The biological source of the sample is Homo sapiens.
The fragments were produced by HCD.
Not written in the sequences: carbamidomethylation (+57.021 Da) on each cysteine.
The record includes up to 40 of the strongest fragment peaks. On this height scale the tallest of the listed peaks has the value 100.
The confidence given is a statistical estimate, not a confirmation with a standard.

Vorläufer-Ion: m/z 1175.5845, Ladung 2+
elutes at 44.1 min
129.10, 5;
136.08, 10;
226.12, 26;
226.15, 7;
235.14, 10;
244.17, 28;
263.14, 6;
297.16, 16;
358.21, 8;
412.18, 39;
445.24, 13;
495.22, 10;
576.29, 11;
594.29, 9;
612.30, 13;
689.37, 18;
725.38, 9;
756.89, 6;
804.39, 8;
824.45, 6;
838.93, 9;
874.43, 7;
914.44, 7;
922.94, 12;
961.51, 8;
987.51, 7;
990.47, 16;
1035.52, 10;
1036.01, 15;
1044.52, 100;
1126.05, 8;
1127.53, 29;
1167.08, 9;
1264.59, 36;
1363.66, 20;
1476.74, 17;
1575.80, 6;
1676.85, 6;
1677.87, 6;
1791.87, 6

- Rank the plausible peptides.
  - VYPQADTVIVHHWDIMSNPK, probability 99%

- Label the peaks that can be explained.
  129.10 = y1-H2O; 136.08 = immonium Y; 226.12 = internal PQ; 226.15 = y2-H2O; 235.14 = a2; 244.17 = y2; 263.14 = b2; 297.16 = internal PQA; 358.21 = y3; 412.18 = internal PQAD; 445.24 = y4; 576.29 = y5; 612.30 = internal PQADTV; 689.37 = y6; 804.39 = y7; 838.93 = y14++; 874.43 = b8; 987.51 = b9; 990.47 = y8; 1035.52 = y18-H2O++; 1036.01 = y18-NH3++; 1044.52 = y18++; 1126.05 = y19++; 1127.53 = y9; 1167.08 = precursor-NH3++; 1264.59 = y10; 1363.66 = y11; 1476.74 = y12; 1575.80 = y13; 1676.85 = y14; 1791.87 = y15